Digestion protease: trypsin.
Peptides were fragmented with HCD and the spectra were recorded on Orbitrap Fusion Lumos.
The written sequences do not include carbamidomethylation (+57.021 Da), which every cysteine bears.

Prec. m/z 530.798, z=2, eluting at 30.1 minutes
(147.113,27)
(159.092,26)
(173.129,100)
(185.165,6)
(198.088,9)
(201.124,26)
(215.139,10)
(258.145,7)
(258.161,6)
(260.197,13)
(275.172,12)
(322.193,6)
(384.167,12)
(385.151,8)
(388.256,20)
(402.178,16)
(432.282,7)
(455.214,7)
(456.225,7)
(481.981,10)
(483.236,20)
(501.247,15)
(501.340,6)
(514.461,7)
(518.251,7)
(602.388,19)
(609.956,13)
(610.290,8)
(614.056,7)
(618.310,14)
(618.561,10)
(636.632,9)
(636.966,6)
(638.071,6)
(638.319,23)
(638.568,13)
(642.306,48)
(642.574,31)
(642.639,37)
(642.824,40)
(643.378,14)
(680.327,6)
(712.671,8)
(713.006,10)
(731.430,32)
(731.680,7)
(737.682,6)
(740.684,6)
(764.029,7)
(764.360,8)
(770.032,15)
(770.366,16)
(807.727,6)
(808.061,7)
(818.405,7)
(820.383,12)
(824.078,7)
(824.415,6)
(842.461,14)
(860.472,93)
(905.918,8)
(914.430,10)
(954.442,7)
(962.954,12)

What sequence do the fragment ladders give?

For precursor m/z 530.798 and charge 2+: neutral mass 1059.581 Da.

y ladder, read from the C-terminal end, beginning with water plus a proton (19.018):
y1 147.113: +128.095 = K
y2 275.172: +128.059 = Q
y3 388.256: +113.084 = L/I
y4 501.340: +113.084 = L/I
y5 602.388: +101.048 = T
y6 731.430: +129.042 = E
y7 860.472: +129.042 = E
Remaining mass between the last y ion and MH+: 200.12 = a gap (could be L/I + S, or T + V, in either order)

From these steps alone: [gap 200.12]EETLLQK. Each L may be isoleucine.

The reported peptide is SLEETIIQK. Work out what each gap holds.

SL accounts for the 200.12 gap (calc. 200.116).
The whole peptide comes to 1059.581 Da, against 1059.581 measured.

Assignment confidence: 0.99
Fragment annotation: [(147.113, "y1 +K"), (275.172, "y2 +Q"), (388.256, "y3 +I"), (501.340, "y4 +I"), (602.388, "y5 +T"), (731.430, "y6 +E"), (860.472, "y7 +E"), (201.124, "b2 +SL"), (258.145, "y2-NH3"), (842.461, "y7-H2O"), (173.129, "a2")]